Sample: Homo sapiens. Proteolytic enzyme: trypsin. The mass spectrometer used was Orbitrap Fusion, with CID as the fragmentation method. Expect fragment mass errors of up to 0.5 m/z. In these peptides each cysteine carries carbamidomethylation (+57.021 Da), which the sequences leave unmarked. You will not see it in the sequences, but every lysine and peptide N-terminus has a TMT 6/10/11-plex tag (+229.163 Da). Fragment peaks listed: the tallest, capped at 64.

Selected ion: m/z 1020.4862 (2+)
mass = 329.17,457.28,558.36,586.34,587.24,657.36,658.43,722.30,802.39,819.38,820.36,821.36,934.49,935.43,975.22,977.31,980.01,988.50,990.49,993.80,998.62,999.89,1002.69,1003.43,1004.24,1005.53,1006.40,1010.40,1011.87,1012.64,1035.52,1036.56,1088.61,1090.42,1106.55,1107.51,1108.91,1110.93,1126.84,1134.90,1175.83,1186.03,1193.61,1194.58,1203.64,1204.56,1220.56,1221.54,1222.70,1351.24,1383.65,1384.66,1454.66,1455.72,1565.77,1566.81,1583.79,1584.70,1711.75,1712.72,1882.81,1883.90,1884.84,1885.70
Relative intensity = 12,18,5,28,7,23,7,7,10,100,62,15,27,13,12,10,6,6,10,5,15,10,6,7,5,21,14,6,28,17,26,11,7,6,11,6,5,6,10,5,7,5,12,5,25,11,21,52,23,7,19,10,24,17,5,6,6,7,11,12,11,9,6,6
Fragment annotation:
y6	722.30
y7 +P	819.38
y8 +W	1005.53
y9 +T	1106.55
y10 +N	1220.56
y11 +Y	1383.65
y12 +A	1454.66
y13 +E	1583.79
y14 +Q	1711.75
b1 +V	329.17
b2 +Q	457.28
b3 +E	586.34
b4 +A	657.36
b6 +YN	934.49
b7 +T	1035.52
b8 +W	1221.54
b11 +PSC	1565.77
y8-NH3	988.50
y9-H2O	1088.61
b5-H2O	802.39
b8-H2O	1203.64
a3	558.36
a8	1193.61
b3 isotope	587.24
b4 isotope	658.43
b6 isotope	935.43
y8 isotope	1006.40
b7 isotope	1036.56
y9 isotope	1107.51
b8 isotope	1222.70
y11 isotope	1384.66
y12 isotope	1455.72
y14 isotope	1712.72
Sequence: VQEAYNTWPSCWGGR
Reliability: 99%
Modifications: only the fixed ones; Calculated monoisotopic mass: 2038.9522 Da; Error: +2.7 ppm; Bonds covered: 10 of 14; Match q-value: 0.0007; Protein: 3'-5' exoribonuclease HELZ2 (HELZ2, Q9BYK8); Location: 1058-1072; Measured neutral mass: 2038.958 Da; Order taken from the database: S10-C11, W12-R15